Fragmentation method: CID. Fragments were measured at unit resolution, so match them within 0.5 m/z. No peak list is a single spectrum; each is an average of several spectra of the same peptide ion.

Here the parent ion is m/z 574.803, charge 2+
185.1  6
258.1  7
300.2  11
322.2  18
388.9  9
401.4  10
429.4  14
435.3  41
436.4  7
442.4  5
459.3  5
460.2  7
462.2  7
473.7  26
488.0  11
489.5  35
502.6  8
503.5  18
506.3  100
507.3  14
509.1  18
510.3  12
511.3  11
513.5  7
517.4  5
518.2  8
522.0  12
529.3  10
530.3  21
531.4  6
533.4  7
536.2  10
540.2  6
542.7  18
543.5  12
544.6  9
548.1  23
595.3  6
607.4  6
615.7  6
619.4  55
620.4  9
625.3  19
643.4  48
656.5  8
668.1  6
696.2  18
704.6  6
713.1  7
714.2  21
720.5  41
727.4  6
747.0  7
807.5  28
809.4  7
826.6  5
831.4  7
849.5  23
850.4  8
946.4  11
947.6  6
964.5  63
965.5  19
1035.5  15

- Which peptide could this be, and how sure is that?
  - IADETLALM[+15.9949]R | 0.99

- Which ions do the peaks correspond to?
  506.3: y4+, 964.5: y8+, 619.4: y5+, 643.4: b6+, 720.5: y6+, 435.3: y3+, 849.5: y7+, 530.3: b5+, 625.3: b6-H2O+, 965.5: y8+ M+1, 322.2: y2+, 1035.5: y9+, 507.3: y4+ M+1, 300.2: b3+, 620.4: y5+ M+1, 850.4: y7+ M+1, 831.4: y7-H2O+, 809.4: b8-H2O+, 436.4: y3+ M+1, 531.4: b5+ M+1, 185.1: b2+

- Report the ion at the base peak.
  m/z 506.3 represents y4+, namely the last 4 residues (ALMR), charge 1+.

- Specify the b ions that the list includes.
  b2, b3, b5 and b6.

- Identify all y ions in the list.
  y2, y3, y4, y5, y6, y7, y8 and y9.

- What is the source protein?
  Multifunctional CCA protein (cca, P06961), residues 152 to 161.